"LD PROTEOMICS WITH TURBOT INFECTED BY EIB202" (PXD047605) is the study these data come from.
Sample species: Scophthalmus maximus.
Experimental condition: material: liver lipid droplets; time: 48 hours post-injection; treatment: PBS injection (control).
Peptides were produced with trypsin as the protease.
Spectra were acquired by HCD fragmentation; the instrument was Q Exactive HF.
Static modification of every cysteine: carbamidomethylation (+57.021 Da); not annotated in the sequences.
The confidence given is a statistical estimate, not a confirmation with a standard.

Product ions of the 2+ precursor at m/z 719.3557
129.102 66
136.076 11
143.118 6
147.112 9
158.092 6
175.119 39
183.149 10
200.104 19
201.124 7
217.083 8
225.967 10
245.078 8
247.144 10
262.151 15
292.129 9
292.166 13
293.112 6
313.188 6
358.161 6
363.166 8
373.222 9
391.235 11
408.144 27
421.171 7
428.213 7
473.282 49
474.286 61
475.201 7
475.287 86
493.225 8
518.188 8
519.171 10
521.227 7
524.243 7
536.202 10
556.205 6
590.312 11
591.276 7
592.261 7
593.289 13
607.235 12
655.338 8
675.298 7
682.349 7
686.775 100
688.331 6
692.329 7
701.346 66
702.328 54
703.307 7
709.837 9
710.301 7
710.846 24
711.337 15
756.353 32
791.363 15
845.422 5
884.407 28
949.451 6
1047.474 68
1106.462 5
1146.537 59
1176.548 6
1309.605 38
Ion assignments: y1+ +R (175.119), y2+ +S (262.151), y5+ +TTE (593.289), y6+ +Y (756.353), y7+ +Q (884.407), y8+ +Y (1047.474), y8++ (524.243), y9+ +V (1146.537), y10+ +Y (1309.605), b2+ +KY (292.166), b3+ +V (391.235), b5+ +YQ (682.349), b6+ +Y (845.422), b9+ +TTE (1176.548), y1-NH3+ (158.092), b3-H2O+ (373.222), p-NH3++ (710.846), immonium Y (136.076)
Best candidate: KYVYQYTTESR (prob. 99%)
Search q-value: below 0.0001